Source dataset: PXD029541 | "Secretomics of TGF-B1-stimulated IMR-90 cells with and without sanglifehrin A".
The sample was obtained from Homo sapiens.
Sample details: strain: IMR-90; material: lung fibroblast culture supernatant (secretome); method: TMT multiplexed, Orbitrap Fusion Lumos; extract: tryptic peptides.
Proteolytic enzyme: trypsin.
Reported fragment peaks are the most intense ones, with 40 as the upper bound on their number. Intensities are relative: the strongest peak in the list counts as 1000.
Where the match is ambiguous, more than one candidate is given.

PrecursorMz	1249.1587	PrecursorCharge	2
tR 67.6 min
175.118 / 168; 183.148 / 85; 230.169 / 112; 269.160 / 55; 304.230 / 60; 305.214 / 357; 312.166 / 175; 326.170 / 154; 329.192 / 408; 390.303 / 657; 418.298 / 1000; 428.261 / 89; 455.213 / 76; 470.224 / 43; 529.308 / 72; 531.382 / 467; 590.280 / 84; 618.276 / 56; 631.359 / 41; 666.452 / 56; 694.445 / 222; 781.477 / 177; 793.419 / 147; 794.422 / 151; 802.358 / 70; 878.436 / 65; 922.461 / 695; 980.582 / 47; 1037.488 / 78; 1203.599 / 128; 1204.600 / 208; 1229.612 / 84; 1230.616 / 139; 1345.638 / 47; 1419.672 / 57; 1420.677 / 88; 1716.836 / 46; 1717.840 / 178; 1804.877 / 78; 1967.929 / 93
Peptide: [+304.2071]-IIYSPTVGDPIDEYTTVPGR
ID confidence: 99%
Runners-up: none close
PTMs: a TMTpro tag on the N-terminus
Mass error: -1.8 ppm
Explained intensity: 79%
Bonds covered: 12 of 19
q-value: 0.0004
Source protein: Collagen alpha-1(XII) chain (COL12A1, Q99715)
Protein's organism: Homo sapiens
Observed mass: 2496.303 Da
Stretches of unproven order: P5-V7, G8-I11, Y14-T15, P18-G19
Fragment matches:
175.118 / 168 "y1"; 183.148 / 85 "?"; 230.169 / 112 "?"; 269.160 / 55 "?"; 304.230 / 60 "?"; 305.214 / 357 "tag ion"; 312.166 / 175 "y3-NH3"; 326.170 / 154 "int DPI"; 329.192 / 408 "y3"; 390.303 / 657 "a1"; 418.298 / 1000 "b1"; 428.261 / 89 "y4"; 455.213 / 76 "int PIDE"; 470.224 / 43 "int PTVGD"; 529.308 / 72 "y5"; 531.382 / 467 "b2"; 590.280 / 84 "?"; 618.276 / 56 "int PIDEY"; 631.359 / 41 "?"; 666.452 / 56 "a3"; 694.445 / 222 "b3"; 781.477 / 177 "b4"; 793.419 / 147 "y7"; 794.422 / 151 "y7 isotope"; 802.358 / 70 "?"; 878.436 / 65 "?"; 922.461 / 695 "y8"; 980.582 / 47 "?"; 1037.488 / 78 "y9"; 1203.599 / 128 "?"; 1204.600 / 208 "?"; 1229.612 / 84 "y11-H2O"; 1230.616 / 139 "?"; 1345.638 / 47 "?"; 1419.672 / 57 "y13"; 1420.677 / 88 "y13 isotope"; 1716.836 / 46 "y16"; 1717.840 / 178 "?"; 1804.877 / 78 "?"; 1967.929 / 93 "?"